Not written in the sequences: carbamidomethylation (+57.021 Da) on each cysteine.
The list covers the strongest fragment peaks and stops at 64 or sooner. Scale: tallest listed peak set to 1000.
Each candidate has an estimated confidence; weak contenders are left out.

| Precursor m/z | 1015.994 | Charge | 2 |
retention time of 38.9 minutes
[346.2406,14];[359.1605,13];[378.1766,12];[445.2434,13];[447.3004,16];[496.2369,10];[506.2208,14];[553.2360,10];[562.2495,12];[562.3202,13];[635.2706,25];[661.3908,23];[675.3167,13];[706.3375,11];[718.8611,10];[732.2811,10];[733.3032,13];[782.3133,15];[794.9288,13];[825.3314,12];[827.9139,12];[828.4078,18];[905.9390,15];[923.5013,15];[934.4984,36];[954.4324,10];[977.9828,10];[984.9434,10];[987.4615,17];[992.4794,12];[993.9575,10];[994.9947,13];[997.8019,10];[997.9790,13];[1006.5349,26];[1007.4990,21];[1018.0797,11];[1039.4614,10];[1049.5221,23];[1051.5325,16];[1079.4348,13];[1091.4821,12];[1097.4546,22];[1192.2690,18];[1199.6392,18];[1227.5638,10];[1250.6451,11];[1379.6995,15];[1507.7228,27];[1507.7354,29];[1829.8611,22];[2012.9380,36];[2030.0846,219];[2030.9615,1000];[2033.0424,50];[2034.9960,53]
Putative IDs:
1. TTSSFEESLDLCVDTAKK: 90%
PTMs: only the fixed ones
Monoisotopic mass: 2029.9514 Da
Backbone bonds with an ion: 9 of 17
Organism: Chryseobacterium nematophagum
Stretches of unproven order: T1-S4, S8-L9, L11-C12, A16-K18
Labelled peaks:
* 346.2406 = y3
* 359.1605 = b4-18
* 447.3004 = y4
* 506.2208 = b5-18
* 562.3202 = y5
* 635.2706 = b6-18
* 661.3908 = y6
* 782.3133 = b7
* 827.9139 = y14^2
* 905.9390 = y16-18^2
* 934.4984 = y8
* 1049.5221 = y9
* 1079.4348 = b10-18
* 1097.4546 = b10
* 1507.7354 = y13
* 2030.9615 = p

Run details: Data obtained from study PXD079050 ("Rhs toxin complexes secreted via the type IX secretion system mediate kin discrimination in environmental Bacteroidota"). Species: Chryseobacterium nematophagum. The sample: material: culture supernatant (secreted proteins); time: overnight culture; extract: TCA precipitation. The peptides result from digestion with trypsin. Acquisition was done on timsTOF HT.